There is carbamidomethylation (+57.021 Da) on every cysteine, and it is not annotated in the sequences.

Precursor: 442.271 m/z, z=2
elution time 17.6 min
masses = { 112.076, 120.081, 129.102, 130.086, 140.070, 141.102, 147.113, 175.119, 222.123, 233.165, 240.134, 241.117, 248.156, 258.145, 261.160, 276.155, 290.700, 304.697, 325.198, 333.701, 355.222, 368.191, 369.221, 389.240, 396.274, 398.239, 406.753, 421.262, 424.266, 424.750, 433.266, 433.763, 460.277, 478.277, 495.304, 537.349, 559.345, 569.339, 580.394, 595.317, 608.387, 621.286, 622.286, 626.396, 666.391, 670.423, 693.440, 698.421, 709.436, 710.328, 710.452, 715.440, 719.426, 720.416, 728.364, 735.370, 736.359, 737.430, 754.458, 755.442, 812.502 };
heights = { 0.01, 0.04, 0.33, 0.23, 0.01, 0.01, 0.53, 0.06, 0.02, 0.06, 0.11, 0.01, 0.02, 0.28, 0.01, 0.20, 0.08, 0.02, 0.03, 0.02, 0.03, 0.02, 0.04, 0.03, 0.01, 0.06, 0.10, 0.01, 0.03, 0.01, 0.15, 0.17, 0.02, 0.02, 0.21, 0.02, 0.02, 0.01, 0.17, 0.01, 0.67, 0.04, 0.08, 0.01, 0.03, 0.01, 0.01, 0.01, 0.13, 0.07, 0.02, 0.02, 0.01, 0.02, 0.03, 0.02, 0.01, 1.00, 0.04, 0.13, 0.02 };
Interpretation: APRVAIEK
Reliability: confident
PTMs: none; Monoisotopic mass: 882.5287 Da; Observed mass: 882.527 Da; Order taken from the database: none
Fragment assignments: 147.11 y1, 276.16 y2, 389.24 y3, 460.28 y4, 559.35 y5, 715.44 y6, 812.50 y7, 406.75 y7²⁺, 325.20 b3, 424.27 b4, 495.30 b5, 248.16 b5²⁺, 608.39 b6, 304.70 b6²⁺, 737.43 b7, 369.22 b7²⁺, 129.10 y1-H2O, 130.09 y1-NH3, 258.15 y2-H2O, 698.42 y6-NH3, 398.24 y7-NH3²⁺, 478.28 b5-NH3, 719.43 b7-H2O, 141.10 a2, 396.27 a4, 580.39 a6, 709.44 a7, 433.27 parent-H2O²⁺, 537.35 internal PRVAI, 666.39 internal PRVAIE

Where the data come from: Fragment ions were generated by HCD. No biological sample was used; the peptides were synthesised.